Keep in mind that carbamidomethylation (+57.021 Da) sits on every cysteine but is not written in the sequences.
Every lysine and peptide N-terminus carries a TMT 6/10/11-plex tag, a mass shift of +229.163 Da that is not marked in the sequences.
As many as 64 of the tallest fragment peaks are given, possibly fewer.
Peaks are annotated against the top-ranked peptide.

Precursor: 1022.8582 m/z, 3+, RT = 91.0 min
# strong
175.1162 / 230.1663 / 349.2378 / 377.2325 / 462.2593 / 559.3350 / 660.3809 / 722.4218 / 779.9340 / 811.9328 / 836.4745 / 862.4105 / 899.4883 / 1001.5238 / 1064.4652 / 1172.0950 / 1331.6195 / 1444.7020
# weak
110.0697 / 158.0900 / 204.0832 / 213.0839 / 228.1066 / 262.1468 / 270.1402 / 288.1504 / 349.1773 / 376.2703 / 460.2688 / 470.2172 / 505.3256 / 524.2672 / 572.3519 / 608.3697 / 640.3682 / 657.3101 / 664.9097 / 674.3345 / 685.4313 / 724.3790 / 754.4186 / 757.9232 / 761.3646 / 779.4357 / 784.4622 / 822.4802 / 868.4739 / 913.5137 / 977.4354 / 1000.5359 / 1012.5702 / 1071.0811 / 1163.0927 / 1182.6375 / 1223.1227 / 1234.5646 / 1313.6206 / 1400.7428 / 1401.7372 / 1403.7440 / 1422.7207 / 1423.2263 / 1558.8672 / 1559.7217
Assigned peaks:
y1	175.1162
y2	262.1468
y3	349.1773
y4	462.2593
y6	674.3345
y7	761.3646
y8	862.4105
y9	977.4354
y10	1064.4652
y12	1234.5646
y13	1331.6195
y14	1444.7020
y15	1559.7217
y20++	1172.0950
b1	377.2325
b2	524.2672
b4	724.3790
b7++	640.3682
b9++	754.4186
b10++	811.9328
b11++	868.4739
y1-NH3	158.0900
y6-NH3	657.3101
y13-H2O	1313.6206
y20-H2O++	1163.0927
b2-CH4SO	460.2688
b3-CH4SO	559.3350
b4-CH4SO	660.3809
b10-CH4SO	1558.8672
a1	349.2378
precursor-CH4SO+++	1001.5238
internal PD	213.0839
internal LSS-H2O	270.1402
internal LSS	288.1504
internal PGLSD	470.2172
internal PTKID	784.4622
internal PTKIDD	899.4883
intact tag	230.1663
What it could be:
* FM[Oxidation]VTPTKIDDIPGLSDTSPDLSSR | 0.99
PTMs: oxidation on M2
Chemical formula: C128[13C]8H222N30[15N]2O45S
Mass error: -15.3 ppm
Intensity explained: 71%
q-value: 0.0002
Precursor neutral mass: 3065.553 Da
Order not fixed by the main ion series: V3-T4, P5-K7, I8-D9, G13-L14, P19-D20

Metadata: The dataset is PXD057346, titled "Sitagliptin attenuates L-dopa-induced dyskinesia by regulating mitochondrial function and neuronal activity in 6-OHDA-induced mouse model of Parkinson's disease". Source organism: Mus musculus. Sample conditions: run type: fraction series; material: striatum; mixed conditions: vehicle + L-dopa and sitagliptin + L-dopa; fraction: fraction 11. Cleavage enzyme: trypsin. Fragmentation: HCD; instrument: Orbitrap Exploris 240.